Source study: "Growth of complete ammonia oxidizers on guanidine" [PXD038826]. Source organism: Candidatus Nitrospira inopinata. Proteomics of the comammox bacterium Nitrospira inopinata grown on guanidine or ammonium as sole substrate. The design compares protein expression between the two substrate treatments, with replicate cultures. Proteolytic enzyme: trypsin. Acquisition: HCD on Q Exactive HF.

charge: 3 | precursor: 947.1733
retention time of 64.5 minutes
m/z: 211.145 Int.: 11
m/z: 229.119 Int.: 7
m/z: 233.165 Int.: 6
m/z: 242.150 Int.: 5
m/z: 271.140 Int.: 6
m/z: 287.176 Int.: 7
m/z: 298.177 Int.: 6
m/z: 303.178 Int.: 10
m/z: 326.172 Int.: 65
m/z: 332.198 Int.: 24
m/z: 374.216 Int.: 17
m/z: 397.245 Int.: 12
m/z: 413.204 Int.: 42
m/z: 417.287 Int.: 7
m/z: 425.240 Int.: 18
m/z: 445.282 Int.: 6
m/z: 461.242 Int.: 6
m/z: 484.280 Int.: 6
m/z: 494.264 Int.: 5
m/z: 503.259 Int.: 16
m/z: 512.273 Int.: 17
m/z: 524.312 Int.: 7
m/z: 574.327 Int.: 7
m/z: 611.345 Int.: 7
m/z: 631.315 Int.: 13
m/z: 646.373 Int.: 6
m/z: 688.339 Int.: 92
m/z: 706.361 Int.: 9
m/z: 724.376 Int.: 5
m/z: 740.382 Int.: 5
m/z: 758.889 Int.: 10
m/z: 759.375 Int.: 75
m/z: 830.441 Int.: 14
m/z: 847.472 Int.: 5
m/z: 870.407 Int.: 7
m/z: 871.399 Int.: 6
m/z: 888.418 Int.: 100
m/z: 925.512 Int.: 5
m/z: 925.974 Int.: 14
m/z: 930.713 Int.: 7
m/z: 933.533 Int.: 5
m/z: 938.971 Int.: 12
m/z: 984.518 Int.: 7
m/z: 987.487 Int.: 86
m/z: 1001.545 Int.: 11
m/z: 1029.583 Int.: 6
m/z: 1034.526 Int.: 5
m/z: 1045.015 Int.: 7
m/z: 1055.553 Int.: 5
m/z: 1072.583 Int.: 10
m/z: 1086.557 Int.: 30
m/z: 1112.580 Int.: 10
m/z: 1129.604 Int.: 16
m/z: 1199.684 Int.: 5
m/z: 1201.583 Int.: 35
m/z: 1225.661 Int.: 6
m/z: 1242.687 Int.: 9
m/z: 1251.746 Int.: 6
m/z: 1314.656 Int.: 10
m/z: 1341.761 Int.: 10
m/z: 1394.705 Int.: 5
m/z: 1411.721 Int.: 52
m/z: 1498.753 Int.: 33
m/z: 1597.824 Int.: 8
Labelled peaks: 303.178: y2; 374.216: y3; 503.259: y4; 631.315: y5; 688.339: y6; 759.375: y7; 888.418: y8; 987.487: y9; 1086.557: y10; 1201.583: y11; 1314.656: y12; 1411.721: y13; 706.361: y13++; 1498.753: y14; 1597.824: y15; 332.198: b3; 445.282: b4; 574.327: b5; 830.441: b8; 1001.545: b9; 1072.583: b10; 1129.604: b11; 1242.687: b12; 1341.761: b13; 870.407: y8-H2O; 871.399: y8-NH3; 1394.705: y13-NH3; 984.518: b9-NH3; 1055.553: b10-NH3; 1112.580: b11-NH3; 1225.661: b12-NH3; 417.287: a4; 211.145: int(PL); 229.119: int(LD); 242.150: int(AGL); 298.177: int(SPL); 326.172: int(PLD); 397.245: int(LVSP); 413.204: int(SPLD); 425.240: int(PLDV); 461.242: int(AFIE); 524.312: int(PLDVV)
Call: LAFIEGQAK[Carbamyl]AGLVSPLDVVEAGQEAQR [0.90]
Chemical formula: C124H203N35O41
Calculated mass: 2838.4876 Da
Precursor error: +3.7 ppm
Backbone bonds with an ion: 21 of 26
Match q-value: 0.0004
Protein match: Putative Outer membrane efflux protein (NITINOP_0490, A0A0S4KQM6)
Position in protein: 242-268
Taxon: Candidatus Nitrospira
Residues the ladder does not order: L1-F3, G6-A8, Q26-R27